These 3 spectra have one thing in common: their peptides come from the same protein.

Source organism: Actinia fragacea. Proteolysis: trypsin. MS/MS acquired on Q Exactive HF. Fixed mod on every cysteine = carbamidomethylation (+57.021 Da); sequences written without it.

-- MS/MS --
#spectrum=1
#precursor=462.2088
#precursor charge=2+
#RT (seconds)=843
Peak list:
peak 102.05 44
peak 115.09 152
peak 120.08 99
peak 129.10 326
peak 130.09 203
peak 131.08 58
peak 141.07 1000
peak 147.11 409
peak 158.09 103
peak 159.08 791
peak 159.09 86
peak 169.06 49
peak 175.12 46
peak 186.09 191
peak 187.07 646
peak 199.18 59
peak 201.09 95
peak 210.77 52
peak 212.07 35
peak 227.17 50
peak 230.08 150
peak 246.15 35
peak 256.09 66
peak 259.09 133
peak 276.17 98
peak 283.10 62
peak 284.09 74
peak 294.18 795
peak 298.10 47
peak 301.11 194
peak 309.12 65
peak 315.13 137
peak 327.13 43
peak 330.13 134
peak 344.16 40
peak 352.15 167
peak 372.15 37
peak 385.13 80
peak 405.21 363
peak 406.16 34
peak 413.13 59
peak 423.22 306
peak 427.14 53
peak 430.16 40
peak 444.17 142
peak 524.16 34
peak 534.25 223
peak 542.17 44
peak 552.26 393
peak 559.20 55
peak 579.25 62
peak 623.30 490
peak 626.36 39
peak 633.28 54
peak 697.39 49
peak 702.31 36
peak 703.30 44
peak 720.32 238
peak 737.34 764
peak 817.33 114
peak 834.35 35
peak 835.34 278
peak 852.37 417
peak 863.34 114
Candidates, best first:
* ADNAEEFK (prob. 0.99)
Assignments:
147.11: y1
294.18: y2
423.22: y3
552.26: y4
623.30: y5
737.34: y6
852.37: y7
187.07: b2
301.11: b3
372.15: b4
129.10: y1-H2O
130.09: y1-NH3
276.17: y2-H2O
405.21: y3-H2O
534.25: y4-H2O
720.32: y6-NH3
834.35: y7-H2O
835.34: y7-NH3
169.06: b2-H2O
283.10: b3-H2O
284.09: b3-NH3
159.08: a2
344.16: a4
158.09: internal NA-CO
186.09: internal NA
201.09: internal AE
230.08: internal DN
259.09: internal EE
315.13: internal NAE
330.13: internal AEE
406.16: internal EEF
430.16: internal DNAE
444.17: internal NAEE
102.05: immonium E
120.08: immonium F

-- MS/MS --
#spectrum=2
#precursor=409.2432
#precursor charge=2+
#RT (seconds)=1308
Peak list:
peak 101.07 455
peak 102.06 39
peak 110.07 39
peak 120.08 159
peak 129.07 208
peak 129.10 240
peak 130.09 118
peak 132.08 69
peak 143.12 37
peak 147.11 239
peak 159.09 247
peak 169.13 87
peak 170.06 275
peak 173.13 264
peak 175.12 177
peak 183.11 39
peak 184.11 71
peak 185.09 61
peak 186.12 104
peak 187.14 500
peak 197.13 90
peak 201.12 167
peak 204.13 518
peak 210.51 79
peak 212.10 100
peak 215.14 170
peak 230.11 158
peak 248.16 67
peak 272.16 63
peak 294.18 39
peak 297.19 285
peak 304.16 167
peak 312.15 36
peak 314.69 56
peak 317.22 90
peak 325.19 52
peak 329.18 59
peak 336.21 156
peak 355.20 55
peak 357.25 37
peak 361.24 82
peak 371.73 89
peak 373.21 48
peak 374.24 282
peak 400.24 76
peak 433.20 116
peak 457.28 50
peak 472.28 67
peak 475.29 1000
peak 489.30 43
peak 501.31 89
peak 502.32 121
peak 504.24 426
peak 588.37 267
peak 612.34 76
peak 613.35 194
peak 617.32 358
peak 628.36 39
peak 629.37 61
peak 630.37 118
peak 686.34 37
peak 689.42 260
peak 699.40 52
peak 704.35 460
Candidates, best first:
* GATITGIGK (prob. 0.99)
Assignments:
147.11: y1
204.13: y2
317.22: y3
374.24: y4
475.29: y5
588.37: y6
689.42: y7
129.07: b2
230.11: b3
129.10: y1-H2O
130.09: y1-NH3
186.12: y2-H2O
457.28: y5-H2O
336.21: y7-H2O^2
371.73: y8-H2O^2
212.10: b3-H2O
325.19: b4-H2O
101.07: a2
400.24: parent-H2O^2
187.14: internal TI-CO
197.13: internal TI-H2O
215.14: internal TI
272.16: internal ITG
329.18: internal TGIG
373.21: internal TITG

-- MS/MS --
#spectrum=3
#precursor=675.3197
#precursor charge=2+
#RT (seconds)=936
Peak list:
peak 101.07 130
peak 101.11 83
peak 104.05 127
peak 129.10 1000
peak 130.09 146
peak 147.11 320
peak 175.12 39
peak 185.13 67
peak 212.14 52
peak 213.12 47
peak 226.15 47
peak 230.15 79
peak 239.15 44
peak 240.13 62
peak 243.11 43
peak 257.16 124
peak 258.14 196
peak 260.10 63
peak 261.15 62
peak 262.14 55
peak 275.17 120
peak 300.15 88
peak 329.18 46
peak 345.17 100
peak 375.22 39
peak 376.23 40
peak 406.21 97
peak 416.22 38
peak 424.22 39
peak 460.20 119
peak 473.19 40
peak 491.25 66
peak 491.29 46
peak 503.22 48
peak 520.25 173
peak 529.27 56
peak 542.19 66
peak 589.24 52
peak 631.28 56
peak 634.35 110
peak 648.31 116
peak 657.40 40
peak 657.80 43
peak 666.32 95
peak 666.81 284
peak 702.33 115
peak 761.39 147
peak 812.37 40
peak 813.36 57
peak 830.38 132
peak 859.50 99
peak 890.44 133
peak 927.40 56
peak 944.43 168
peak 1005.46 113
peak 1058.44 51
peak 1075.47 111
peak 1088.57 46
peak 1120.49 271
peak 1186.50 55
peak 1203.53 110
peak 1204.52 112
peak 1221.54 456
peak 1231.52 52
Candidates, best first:
* KTDDELQNMQK (prob. 0.99)
Assignments:
147.11: y1
275.17: y2
406.21: y3
520.25: y4
648.31: y5
761.39: y6
890.44: y7
1005.46: y8
1120.49: y9
1221.54: y10
230.15: b2
345.17: b3
460.20: b4
589.24: b5
702.33: b6
830.38: b7
944.43: b8
1075.47: b9
1203.53: b10
129.10: y1-H2O
130.09: y1-NH3
257.16: y2-H2O
258.14: y2-NH3
503.22: y4-NH3
631.28: y5-NH3
1204.52: y10-NH3
212.14: b2-H2O
213.12: b2-NH3
812.37: b7-H2O
813.36: b7-NH3
927.40: b8-NH3
1058.44: b9-NH3
1186.50: b10-NH3
101.11: a1
666.32: parent-H2O^2
666.81: parent-NH3^2
243.11: internal QN
260.10: internal MQ
473.19: internal DDEL
101.07: immonium Q
104.05: immonium M

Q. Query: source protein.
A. Uncharacterized protein LOC116287358 isoform X1 (LOC116287358, A0A6P8H366, Actinia tenebrosa).

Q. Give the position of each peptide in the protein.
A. ADNAEEFK (43-50), KTDDELQNMQK (91-101), GATITGIGK (305-313).

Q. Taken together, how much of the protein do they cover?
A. The coverage comes to 28 of 942 residues, or 3%.